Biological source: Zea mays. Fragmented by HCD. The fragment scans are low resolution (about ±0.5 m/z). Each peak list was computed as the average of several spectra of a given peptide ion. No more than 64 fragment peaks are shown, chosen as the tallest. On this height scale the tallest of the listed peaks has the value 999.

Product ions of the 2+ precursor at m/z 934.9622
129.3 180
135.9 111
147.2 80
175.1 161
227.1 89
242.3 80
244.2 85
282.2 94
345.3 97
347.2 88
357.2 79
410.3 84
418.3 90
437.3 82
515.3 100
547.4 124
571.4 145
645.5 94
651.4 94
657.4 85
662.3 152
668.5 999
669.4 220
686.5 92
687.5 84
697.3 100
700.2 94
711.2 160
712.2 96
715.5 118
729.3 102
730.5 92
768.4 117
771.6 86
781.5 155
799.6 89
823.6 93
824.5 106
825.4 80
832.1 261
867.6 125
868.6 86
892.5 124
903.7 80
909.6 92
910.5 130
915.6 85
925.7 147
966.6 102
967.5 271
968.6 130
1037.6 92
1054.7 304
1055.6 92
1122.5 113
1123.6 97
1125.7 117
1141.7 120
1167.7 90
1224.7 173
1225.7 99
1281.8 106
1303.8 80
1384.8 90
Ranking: {"LDAANC[Carbamidomethyl]GLSGEIPPELGR": "99%"}
Molecular formula: C78H129N23O28S
Calculated monoisotopic mass: 1867.9098 Da
Peak annotations:
129.3 180 n/a
135.9 111 n/a
147.2 80 n/a
175.1 161 y1
227.1 89 n/a
242.3 80 n/a
244.2 85 n/a
282.2 94 b3-H2O
345.3 97 y3
347.2 88 n/a
357.2 79 n/a
410.3 84 n/a
418.3 90 n/a
437.3 82 n/a
515.3 100 n/a
547.4 124 n/a
571.4 145 y5
645.5 94 n/a
651.4 94 y6-NH3
657.4 85 n/a
662.3 152 n/a
668.5 999 y6
669.4 220 y6+i
686.5 92 n/a
687.5 84 n/a
697.3 100 n/a
700.2 94 n/a
711.2 160 n/a
712.2 96 n/a
715.5 118 n/a
729.3 102 n/a
730.5 92 n/a
768.4 117 n/a
771.6 86 n/a
781.5 155 y7
799.6 89 n/a
823.6 93 n/a
824.5 106 n/a
825.4 80 n/a
832.1 261 n/a
867.6 125 n/a
868.6 86 n/a
892.5 124 n/a
903.7 80 n/a
909.6 92 n/a
910.5 130 y8
915.6 85 n/a
925.7 147 n/a
966.6 102 n/a
967.5 271 y9
968.6 130 y9+i
1037.6 92 y10-NH3
1054.7 304 y10
1055.6 92 y10+i
1122.5 113 n/a
1123.6 97 n/a
1125.7 117 n/a
1141.7 120 n/a
1167.7 90 y11
1224.7 173 y12
1225.7 99 y12+i
1281.8 106 n/a
1303.8 80 n/a
1384.8 90 y13